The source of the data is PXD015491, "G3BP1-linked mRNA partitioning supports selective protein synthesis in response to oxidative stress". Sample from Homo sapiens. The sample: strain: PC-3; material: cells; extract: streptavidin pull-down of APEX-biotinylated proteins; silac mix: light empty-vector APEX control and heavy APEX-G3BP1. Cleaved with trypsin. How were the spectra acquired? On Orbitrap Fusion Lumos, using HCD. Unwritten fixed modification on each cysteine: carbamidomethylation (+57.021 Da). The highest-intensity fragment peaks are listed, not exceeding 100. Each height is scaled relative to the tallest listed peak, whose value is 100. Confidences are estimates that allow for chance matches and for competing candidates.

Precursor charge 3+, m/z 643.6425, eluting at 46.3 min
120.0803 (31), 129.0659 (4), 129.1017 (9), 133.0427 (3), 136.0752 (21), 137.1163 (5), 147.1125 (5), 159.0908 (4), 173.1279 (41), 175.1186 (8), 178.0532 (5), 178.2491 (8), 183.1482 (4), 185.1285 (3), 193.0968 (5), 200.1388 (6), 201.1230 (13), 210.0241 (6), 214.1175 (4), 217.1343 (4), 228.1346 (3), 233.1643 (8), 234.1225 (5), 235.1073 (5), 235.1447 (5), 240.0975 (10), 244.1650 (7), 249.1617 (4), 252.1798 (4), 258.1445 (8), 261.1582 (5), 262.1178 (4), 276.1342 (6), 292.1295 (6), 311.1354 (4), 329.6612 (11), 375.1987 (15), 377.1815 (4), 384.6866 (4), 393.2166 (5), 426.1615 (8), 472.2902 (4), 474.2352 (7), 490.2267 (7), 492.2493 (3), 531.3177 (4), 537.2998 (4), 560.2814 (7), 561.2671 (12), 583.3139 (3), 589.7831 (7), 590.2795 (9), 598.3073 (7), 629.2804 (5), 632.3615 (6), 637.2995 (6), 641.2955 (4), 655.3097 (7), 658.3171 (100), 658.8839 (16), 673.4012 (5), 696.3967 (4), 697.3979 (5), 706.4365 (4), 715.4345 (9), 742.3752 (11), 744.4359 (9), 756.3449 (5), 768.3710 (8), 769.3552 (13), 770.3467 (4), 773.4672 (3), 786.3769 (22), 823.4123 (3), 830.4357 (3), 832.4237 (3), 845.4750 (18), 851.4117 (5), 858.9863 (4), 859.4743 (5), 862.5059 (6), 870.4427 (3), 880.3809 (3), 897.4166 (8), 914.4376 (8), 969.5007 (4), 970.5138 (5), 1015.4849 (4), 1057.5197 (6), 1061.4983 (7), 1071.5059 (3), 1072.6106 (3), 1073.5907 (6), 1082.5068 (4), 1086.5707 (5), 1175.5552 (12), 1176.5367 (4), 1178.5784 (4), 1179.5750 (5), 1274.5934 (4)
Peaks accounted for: 658.32 [y6]; 173.13 [a2]; 120.08 [Imm-F]; 786.38 [y7]; 136.08 [Imm-Y]; 375.20 [y3]; 201.12 [b2]; 769.36 [y7-17]; 561.27 [y5]; 1175.56 [y10]; 329.66 [y6^2]; 175.12 [y1]; 914.44 [y8]; 258.14 [b3]; 768.37 [y7-18]; 897.42 [y8-17]; 655.31 [b6]; 1061.50 [y9]; 474.24 [b5-18]; 490.23 [y4]; 637.30 [b6-18]; 276.13 [internal FQ]; 292.13 [internal GYA]; 234.12 [internal NF-28]; 235.11 [internal YA]; 214.12 [internal VN]; 1274.59 [y11]; 384.69 [y7-18^2]; 262.12 [internal NF]; 641.30 [y6-17]; 1015.48 [b9]; 377.18 [internal YVN]; 492.25 [b5]
Match: SLGYAYVNFQQPADAER, secure
Modifications: none | Elemental formula: C86H125N23O28 | Monoisotopic mass: 1927.9064 Da | Error: -0.4 ppm | Observed mass: 1927.906 Da | Stretches of unproven order: S1-L2, Y4-A5, A15-E16